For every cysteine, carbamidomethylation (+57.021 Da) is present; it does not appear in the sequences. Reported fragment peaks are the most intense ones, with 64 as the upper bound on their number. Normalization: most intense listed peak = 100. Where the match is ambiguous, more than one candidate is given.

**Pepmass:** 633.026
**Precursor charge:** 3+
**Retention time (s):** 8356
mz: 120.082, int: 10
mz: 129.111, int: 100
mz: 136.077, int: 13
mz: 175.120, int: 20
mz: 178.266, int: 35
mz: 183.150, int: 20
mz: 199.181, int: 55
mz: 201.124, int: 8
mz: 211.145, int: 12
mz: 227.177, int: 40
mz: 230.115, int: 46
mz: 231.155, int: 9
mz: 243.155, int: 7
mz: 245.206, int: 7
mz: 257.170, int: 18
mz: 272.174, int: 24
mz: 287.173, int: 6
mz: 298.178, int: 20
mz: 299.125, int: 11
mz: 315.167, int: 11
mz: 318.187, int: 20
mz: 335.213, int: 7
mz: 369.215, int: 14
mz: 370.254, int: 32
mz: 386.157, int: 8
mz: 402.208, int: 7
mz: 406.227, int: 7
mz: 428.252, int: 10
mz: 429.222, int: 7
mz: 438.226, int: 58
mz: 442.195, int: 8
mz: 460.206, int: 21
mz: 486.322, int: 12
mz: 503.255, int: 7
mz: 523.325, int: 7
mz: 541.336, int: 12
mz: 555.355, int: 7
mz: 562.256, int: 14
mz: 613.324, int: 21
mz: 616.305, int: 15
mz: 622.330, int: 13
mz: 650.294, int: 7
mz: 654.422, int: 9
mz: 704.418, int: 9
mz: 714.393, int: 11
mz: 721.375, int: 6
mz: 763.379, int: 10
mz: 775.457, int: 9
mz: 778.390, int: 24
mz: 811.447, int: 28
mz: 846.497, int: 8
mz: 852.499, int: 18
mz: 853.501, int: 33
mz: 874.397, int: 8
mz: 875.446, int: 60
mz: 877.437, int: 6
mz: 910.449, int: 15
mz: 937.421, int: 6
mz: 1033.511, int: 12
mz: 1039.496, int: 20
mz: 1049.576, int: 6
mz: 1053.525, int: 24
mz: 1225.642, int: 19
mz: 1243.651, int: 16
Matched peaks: 175.120 is y(1) +R; 721.375 is y(6); 778.390 is y(7) +G; 875.446 is y(8) +P; 438.226 is y(8)^2; 1033.511 is y(10) +GT; 1243.651 is y(12) +PL; 622.330 is y(12)^2; 227.177 is b(2) +II; 555.355 is b(6); 654.422 is b(7) +V; 714.393 is y(7)-CH4SO; 811.447 is y(8)-CH4SO; 406.227 is y(8)-CH4SO^2; 429.222 is y(8)-H2O^2; 1225.642 is y(12)-H2O; 613.324 is y(12)-H2O^2; 199.181 is a(2); 230.115 is internal GAT; 315.167 is internal SAGV; 369.215 is internal PLGT
Likeliest peptide: IIISAGVPLGTPGATNM(ox)LR (45%); else IIISAGVPLGTPGATNM(ox)IR (45%)

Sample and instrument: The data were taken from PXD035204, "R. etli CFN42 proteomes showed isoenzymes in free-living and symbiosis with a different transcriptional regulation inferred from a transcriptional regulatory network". Sampled organism(s): Rhizobium etli CFN 42. Conditions of this sample: strain: CFN42; material: bacteroids from root nodules; setting: symbiosis with Phaseolus vulgaris; time: 18 days post-inoculation. Protease: trypsin. Fragmentation was carried out by HCD, with LTQ as the instrument.